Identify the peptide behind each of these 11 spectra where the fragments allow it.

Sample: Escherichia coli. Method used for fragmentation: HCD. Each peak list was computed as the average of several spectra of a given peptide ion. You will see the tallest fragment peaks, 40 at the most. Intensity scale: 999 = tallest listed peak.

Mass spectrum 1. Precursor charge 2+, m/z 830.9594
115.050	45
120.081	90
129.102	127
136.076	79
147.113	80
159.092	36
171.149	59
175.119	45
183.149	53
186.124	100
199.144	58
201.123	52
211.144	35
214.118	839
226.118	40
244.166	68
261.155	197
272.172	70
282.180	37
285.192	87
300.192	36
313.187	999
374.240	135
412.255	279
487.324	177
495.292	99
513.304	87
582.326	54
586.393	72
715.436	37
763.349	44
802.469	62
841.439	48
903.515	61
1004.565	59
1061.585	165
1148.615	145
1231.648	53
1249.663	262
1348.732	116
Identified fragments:
y1 +K	147.113
y2 +N	261.155
y3 +L	374.240
y4 +L	487.324
y5 +V	586.393
y6 +E	715.436
y7 +S	802.469
y8 +T	903.515
y9 +T	1004.565
y10 +G	1061.585
y11 +S	1148.615
y12 +T	1249.663
y13 +V	1348.732
b1 +[+43.0058]-A	115.050
b2 +V	214.118
b3 +V	313.187
b4 +V	412.255
b5 +T	513.304
y1-H2O	129.102
y12-H2O	1231.648
b5-H2O	495.292
b6-H2O	582.326
b9-H2O	841.439
a2	186.124
a3	285.192
int VV-CO	171.149
int VV	199.144
int VT	201.123
int VVT-H2O	282.180
int VVT	300.192
Top hit: [+43.0058]-AVVVTSGTTSEVLLNK (prob. 0.99)
Share of listed intensity explained: 89%

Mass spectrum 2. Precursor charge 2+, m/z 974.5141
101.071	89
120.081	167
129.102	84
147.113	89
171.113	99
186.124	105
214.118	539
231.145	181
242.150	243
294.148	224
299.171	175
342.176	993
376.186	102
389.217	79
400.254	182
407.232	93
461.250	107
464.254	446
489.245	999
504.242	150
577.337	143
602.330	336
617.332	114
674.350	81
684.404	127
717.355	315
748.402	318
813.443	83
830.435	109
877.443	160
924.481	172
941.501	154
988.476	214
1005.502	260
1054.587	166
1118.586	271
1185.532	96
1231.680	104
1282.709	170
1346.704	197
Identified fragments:
y1 +K	147.113
y2 +M[+15.9949]	294.148
y3 +L	407.232
y4 +G	464.254
y5 +I	577.337
y7 +GN	748.402
y8 +E	877.443
y9 +Q	1005.502
y10 +I	1118.586
y11 +L	1231.680
y12 +D	1346.704
b2 +[+43.0058]-GL	214.118
b3 +Q	342.176
b4 +F	489.245
b5 +L	602.330
b6 +D	717.355
b7 +L	830.435
y1-H2O	129.102
y3-H2O	389.217
y4-CH4SO	400.254
y6-NH3	674.350
y7-CH4SO	684.404
y8-CH4SO	813.443
y9-CH4SO	941.501
y9-NH3	988.476
y10-CH4SO	1054.587
y12-CH4SO	1282.709
a2	186.124
a4	461.250
int IG	171.113
int LQ	242.150
int FLD	376.186
int QFLD	504.242
immonium Q	101.071
immonium F	120.081
Top hit: [+43.0058]-GLQFLDLIQEGNIGLM[+15.9949]K (prob. 0.99)
Share of listed intensity explained: 92%

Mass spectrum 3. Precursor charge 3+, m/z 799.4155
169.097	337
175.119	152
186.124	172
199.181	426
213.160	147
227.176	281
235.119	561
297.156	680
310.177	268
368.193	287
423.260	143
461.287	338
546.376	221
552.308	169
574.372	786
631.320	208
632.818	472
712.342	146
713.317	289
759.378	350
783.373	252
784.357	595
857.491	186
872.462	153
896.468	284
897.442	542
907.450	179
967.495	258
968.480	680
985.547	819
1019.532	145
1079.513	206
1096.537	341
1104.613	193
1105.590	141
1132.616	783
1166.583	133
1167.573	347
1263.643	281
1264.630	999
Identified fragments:
y2 +YK	310.177
y3 +L	423.260
y4 +E	552.308
y5 +C[+58.0055]	713.317
y6 +A	784.357
y7 +L	897.442
y8 +A	968.480
y9 +Q	1096.537
y10 +A	1167.573
y11 +P	1264.630
y11 2+	632.818
b2 +LL	227.176
b4 +PH	461.287
b5 +I	574.372
b8 +PAD	857.491
b9 +Q	985.547
b10 +F	1132.616
y9-NH3	1079.513
a2	199.181
a5	546.376
a10	1104.613
int PA	169.097
int PH	235.119
int PAQ	297.156
int PAQA	368.193
int PHIPAD	631.320
Top hit: LLPHIPADQFPAQALAC[+58.0055]ELYK (prob. 0.99)
Share of listed intensity explained: 80%

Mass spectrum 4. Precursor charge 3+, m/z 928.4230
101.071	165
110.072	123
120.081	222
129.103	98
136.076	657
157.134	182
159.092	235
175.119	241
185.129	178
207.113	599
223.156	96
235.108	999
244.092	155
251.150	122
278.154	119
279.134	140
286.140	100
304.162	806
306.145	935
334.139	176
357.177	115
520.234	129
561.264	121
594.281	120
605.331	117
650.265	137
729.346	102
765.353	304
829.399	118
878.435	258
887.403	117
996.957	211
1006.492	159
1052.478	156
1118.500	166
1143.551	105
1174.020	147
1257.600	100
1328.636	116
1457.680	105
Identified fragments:
y1 +R	175.119
y2 +E	304.162
y5 +AAD	561.264
y7 +GF	765.353
y8 +L	878.435
y9 +Q	1006.492
y10 +H	1143.551
y11 +N	1257.600
y12 +A	1328.636
y13 +E	1457.680
y13 2+	729.346
y15 2+ +TV	829.399
y18 2+ +GYD	996.957
y20 2+ +DQ	1118.500
b2 +AY	235.108
b3 +A	306.145
y19-NH3 2+	1052.478
a2	207.113
a3	278.154
int AL-CO	157.134
int AL	185.129
int DQ	244.092
immonium Q	101.071
immonium H	110.072
immonium F	120.081
immonium Y	136.076
Top hit: AYALQ[+0.9840]DQGYDTVEANHQLGFAADER (prob. 0.90); alternatively AYALQDQ[+0.9840]GYDTVEANHQLGFAADER (prob. 0.05)
Localization is not certain.
Share of listed intensity explained: 80%

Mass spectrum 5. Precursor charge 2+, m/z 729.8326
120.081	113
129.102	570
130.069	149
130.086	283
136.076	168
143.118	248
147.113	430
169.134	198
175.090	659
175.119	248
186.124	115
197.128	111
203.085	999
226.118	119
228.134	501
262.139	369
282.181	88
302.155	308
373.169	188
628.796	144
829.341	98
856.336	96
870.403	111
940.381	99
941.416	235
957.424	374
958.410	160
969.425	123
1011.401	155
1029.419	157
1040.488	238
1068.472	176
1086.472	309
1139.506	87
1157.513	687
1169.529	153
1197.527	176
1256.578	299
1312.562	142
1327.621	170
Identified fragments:
y1 +K	147.113
y2 +D	262.139
y8	870.403
y9 +S	957.424
y10 +E	1086.472
y11 +A	1157.513
y12 +V	1256.578
y12 2+	628.796
y13 +A	1327.621
b2 +MA	203.085
b3 +V	302.155
b12	1197.527
b13 +D	1312.562
y1-H2O	129.102
y1-NH3	130.086
y10-H2O	1068.472
y11-H2O	1139.506
a2	175.090
a12	1169.529
Top hit: MAVAESGMGIVEDK and a sodium ion in place of a proton (+21.982 Da), position not fixed by the fragments (prob. 0.99)

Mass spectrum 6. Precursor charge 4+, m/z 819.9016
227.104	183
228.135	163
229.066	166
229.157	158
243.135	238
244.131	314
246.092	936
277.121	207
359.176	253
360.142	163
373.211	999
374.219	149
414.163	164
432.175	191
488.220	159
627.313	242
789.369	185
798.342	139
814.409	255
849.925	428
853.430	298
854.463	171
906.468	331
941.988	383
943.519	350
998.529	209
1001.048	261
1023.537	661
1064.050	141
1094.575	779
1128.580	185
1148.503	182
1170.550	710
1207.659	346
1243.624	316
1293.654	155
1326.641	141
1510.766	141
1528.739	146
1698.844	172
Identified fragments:
y3 +PEK	373.211
b2 +MN	246.092
b3 +L	359.176
b4 +E	488.220
b7 +MAV	789.369
b10 +TEE	1148.503
b22 2+	1243.624
b2-NH3	229.066
int TEE	360.142
y3 13C	374.219
Top hit: MNLEMAVTEEMLAIAVETKPHFCCLVPEK (prob. 0.90)
Share of listed intensity explained: 30%

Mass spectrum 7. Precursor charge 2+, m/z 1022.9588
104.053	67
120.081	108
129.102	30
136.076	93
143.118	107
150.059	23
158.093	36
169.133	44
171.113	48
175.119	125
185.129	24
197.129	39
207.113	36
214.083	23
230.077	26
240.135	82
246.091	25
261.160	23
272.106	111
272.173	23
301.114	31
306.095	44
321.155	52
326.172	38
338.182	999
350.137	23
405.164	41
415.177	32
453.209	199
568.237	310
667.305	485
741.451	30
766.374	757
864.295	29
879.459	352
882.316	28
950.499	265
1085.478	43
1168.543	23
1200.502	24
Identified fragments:
y1 +R	175.119
y2 +Y	338.182
y3 +D	453.209
y4 +D	568.237
y5 +V	667.305
y6 +V	766.374
y7 +I	879.459
y8 +A	950.499
b2 +GL	171.113
y1-NH3	158.093
y2-NH3	321.155
a2	143.118
int AI	185.129
int GGS[+27.9949]	230.077
immonium F	120.081
immonium Y	136.076
Top hit: GLC[+57.0215]LGGS[+27.9949]FDC[+57.0215]AIVVDDYR (prob. 0.65); alternatively [+27.9949]-GLC[+57.0215]LGGSFDC[+57.0215]AIVVDDYR (prob. 0.30)
Localization is not certain.

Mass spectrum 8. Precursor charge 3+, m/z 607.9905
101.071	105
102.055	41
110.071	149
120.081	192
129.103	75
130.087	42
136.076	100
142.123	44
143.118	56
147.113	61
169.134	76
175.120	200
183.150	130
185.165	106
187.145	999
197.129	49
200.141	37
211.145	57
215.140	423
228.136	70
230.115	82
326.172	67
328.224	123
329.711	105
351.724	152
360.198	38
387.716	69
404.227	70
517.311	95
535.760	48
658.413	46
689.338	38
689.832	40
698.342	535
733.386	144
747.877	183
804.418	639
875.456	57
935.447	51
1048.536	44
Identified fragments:
y1 +R	175.120
y3 +TQ	404.227
y4 +L	517.311
y6 +SE	733.386
y8 +SD	935.447
y9 +I	1048.536
y12 2+ +PID[+21.9819]	698.342
y13 2+ +V	747.877
y14 2+ +L	804.418
b2 +TI	215.140
b3 +L	328.224
y12-H2O 2+	689.338
y12-NH3 2+	689.832
b2-H2O	197.129
a2	187.145
int PI-CO	183.150
int PI	211.145
int TQ	230.115
immonium Q	101.071
immonium E	102.055
Top hit: TILVPIDISDSELTQR with a sodium ion in place of a proton (+21.982 Da) (unlocalised) (prob. 0.99)

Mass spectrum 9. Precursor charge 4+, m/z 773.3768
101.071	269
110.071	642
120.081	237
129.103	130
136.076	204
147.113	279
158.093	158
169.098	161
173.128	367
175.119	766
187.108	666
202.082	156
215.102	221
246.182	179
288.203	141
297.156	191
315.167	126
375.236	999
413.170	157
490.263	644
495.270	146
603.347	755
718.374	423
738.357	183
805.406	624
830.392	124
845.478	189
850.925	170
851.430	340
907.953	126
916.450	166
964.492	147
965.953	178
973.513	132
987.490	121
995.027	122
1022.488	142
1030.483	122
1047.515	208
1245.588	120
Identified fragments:
y1 +R	175.119
y2 +L	288.203
y3 +S	375.236
y4 +D	490.263
y5 +I	603.347
y6 +D	718.374
y7 +S	805.406
y9 +NQ	1047.515
b3 +ISN	315.167
b7	738.357
b8 +L	851.430
y1-NH3	158.093
y9-NH3	1030.483
b3-H2O	297.156
a2	173.128
int SN	202.082
immonium Q	101.071
immonium H	110.071
Top hit: ISNAHSQLLTQLQQQLSDNQSDIDSLR, carrying a potassium ion in place of a proton (+37.956 Da) at an undetermined site (prob. 0.90)

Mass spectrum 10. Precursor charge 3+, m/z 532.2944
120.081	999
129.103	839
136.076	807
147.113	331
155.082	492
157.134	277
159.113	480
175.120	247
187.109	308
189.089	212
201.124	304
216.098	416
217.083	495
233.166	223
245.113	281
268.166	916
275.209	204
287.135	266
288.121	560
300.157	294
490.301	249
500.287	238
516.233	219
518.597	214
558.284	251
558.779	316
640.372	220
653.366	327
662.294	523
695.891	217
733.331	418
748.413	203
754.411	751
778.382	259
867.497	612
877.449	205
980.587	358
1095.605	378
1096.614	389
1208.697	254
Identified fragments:
y1 +K	147.113
y2 +K	275.209
y4 +TN	490.301
y5 +Y	653.366
y6 +T	754.411
y7 +L	867.497
y8 +I	980.587
y9 +D	1095.605
y10 +L	1208.697
y11 2+ +A	640.372
y13 2+ +SQ[+0.9840]	748.413
b2 +VS	187.109
y1-H2O	129.103
y12-H2O 2+	695.891
a2	159.113
int SQ[+0.9840]A	288.121
int ALD	300.157
immonium Y	136.076
y9 13C	1096.614
Top hit: VSQ[+0.9840]ALDILTYTNKK (prob. 0.99)
Share of listed intensity explained: 50%

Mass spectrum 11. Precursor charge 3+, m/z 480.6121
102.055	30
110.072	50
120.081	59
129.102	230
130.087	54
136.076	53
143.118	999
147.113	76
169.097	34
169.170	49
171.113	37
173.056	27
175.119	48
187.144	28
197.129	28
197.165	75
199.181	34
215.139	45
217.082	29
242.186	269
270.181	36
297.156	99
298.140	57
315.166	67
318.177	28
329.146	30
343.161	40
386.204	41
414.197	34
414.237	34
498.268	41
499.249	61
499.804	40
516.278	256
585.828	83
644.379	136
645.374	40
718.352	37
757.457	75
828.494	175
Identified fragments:
y1 +K	147.113
y3 +GN	318.177
y5 +PT	516.278
y6 +K	644.379
y7 +I	757.457
y8 +A	828.494
y10 2+ +GI	499.804
y12 2+ +GD	585.828
b1 +[+57.0215]-I	171.113
b2 +V	270.181
b5 +GDG	499.249
y1-H2O	129.102
y1-NH3	130.087
y5-H2O	498.268
a1	143.118
a2	242.186
int GD	173.056
int VGDG	329.146
int GDGI	343.161
y6 13C	645.374
Top hit: [+57.0215]-IVGDGIAIKPTGNK (prob. 0.99)
Share of listed intensity explained: 75%